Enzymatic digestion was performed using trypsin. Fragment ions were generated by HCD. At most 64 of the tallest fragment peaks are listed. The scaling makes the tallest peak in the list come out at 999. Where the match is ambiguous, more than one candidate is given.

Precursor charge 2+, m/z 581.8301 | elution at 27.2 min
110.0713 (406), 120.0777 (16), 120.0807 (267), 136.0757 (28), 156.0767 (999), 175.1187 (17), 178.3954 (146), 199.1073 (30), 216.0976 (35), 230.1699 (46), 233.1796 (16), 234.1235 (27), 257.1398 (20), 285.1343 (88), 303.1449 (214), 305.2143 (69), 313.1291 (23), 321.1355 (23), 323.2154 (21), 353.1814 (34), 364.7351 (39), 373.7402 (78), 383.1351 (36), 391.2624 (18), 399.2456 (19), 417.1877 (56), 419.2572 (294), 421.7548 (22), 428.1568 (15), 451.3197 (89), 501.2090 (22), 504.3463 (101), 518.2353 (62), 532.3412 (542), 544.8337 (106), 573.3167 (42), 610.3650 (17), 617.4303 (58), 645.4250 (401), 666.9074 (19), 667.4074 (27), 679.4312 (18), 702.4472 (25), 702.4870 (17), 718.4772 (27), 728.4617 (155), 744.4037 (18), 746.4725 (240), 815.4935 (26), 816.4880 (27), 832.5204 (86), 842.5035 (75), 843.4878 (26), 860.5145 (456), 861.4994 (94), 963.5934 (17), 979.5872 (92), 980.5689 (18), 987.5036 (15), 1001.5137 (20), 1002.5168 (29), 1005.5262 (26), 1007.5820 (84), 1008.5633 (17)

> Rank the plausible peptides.
[+304.2071]-NLLTNFH
ID confidence: 99%

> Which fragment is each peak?
110.07 = immonium H, 120.08 = immonium F, 156.08 = y1, 216.10 = TN internal, 285.13 = y2-H2O, 303.14 = y2, 305.21 = cleaved tag, 391.26 = a1, 417.19 = y3, 419.26 = b1, 501.21 = y4-NH3, 504.35 = a2, 518.24 = y4, 532.34 = b2, 573.32 = parent-NH3(2+), 617.43 = a3, 645.43 = b3, 718.48 = a4, 728.46 = b4-H2O, 744.40 = y6, 746.47 = b4, 832.52 = a5, 842.50 = b5-H2O, 843.49 = b5-NH3, 860.51 = b5, 979.59 = a6, 1007.58 = b6

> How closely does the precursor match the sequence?
The calculated m/z comes out at 581.8306, for an error of -0.9 ppm.